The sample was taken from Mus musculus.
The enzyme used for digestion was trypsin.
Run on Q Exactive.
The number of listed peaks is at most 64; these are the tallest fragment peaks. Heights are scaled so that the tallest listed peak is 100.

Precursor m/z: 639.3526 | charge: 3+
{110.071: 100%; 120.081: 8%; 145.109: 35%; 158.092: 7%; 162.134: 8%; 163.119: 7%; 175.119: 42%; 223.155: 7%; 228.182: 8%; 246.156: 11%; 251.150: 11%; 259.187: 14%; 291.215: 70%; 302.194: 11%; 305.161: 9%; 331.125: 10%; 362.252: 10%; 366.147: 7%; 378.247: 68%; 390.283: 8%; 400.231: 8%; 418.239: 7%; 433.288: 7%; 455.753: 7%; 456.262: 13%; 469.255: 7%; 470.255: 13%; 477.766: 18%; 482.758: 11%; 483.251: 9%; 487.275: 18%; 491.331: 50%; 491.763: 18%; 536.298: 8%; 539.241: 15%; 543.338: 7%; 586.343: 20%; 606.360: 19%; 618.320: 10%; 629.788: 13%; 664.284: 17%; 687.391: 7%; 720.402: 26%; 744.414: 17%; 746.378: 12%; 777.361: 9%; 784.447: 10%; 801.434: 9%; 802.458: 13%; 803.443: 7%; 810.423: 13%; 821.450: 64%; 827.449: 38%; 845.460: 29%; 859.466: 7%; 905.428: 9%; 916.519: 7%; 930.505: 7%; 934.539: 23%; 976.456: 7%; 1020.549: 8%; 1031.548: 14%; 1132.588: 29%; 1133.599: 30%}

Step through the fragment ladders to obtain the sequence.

Neutral precursor mass: 1915.036 Da, from m/z 639.3526 at charge 3+.

y ladder, starting at 19.018 for water plus a proton, read from the C-terminus:
y1 291.215: +272.197 = K(+144.10)
y2 378.247: +87.032 = S
y3 491.331: +113.084 = L/I
y4 606.360: +115.029 = D
y5 720.402: +114.042 = N
y6 821.450: +101.048 = T
y7 934.539: +113.089 = L/I
Gap from the last y ion to MH+: 981.50 = unidentified residues

In the b series, reading runs from the N-terminus and begins at a proton (1.007):
b1 302.194: +301.187 = R(+0.98) with the terminal +144.10
b3 487.275: +185.081 = perhaps A + N, or G + Q (order unknown)
b4 586.343: +99.068 = V
b5 687.391: +101.048 = T
b6 744.414: +57.023 = G
b7 845.460: +101.046 = T

b 845.460 plus y 934.539 differs from the neutral mass plus two protons by 137.05 = H

Sequence with mass gaps: [+144.1021]-R[+0.9840]{185.081}VTGTHLTNDLSK[+144.1021]. Any L could be I.

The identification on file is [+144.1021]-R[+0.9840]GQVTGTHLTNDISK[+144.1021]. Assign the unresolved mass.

GQ weighs 185.080, for the gap of 185.081.
Calculated mass 1915.037 Da; observed 1915.036 Da.

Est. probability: 90%
Peak assignments: 291.22: y1 | 378.25: y2 | 491.33: y3 | 606.36: y4 | 720.40: y5 | 821.45: y6 | 934.54: y7 | 536.30: y8++ | 302.19: b1 | 487.28: b3 | 586.34: b4 | 687.39: b5 | 744.41: b6 | 845.46: b7 | 491.76: b8++ | 803.44: y6-H2O | 916.52: y7-H2O | 827.45: b7-H2O | 482.76: b8-H2O++ | 483.25: b8-NH3++ | 223.16: int. HL-CO | 251.15: int. HL | 331.13: int. TND | 110.07: immonium H | 145.11: tag ion